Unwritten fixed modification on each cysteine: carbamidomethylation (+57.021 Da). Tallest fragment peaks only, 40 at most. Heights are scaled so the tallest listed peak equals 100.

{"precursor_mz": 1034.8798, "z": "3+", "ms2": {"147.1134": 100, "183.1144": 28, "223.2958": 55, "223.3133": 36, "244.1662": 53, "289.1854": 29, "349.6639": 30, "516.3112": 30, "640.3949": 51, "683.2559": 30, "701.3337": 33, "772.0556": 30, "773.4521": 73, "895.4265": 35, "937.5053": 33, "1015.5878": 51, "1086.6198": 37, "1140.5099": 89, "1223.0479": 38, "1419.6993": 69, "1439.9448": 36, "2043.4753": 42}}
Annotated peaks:
mz,ion
147.1134,y1 +K
289.1854,y3 +AA
516.3112,y5 +NI
773.4521,y8 +GIS
1015.5878,y10 +LE
1086.6198,y11 +A
1419.6993,b13
Possible identities:
* KVLLEYGDDSVAELGEAQVALEGISNIAAK, possible
Measured neutral mass: 3101.618 Da

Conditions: The analysed material came from Nitrososphaera viennensis EN76. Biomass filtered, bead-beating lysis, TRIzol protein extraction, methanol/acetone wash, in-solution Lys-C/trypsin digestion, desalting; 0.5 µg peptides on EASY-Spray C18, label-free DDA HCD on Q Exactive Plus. Sample details: strain: EN76; material: cells; treatment: copper limitation (TETA chelator); time: 13 days; extract: TRIzol protein extract. Enzymatic digestion was performed using trypsin. Spectrometer: Q Exactive Plus. These are deconvoluted peaks, so an ion of higher charge, the precursor included, can appear at its 1+ m/z.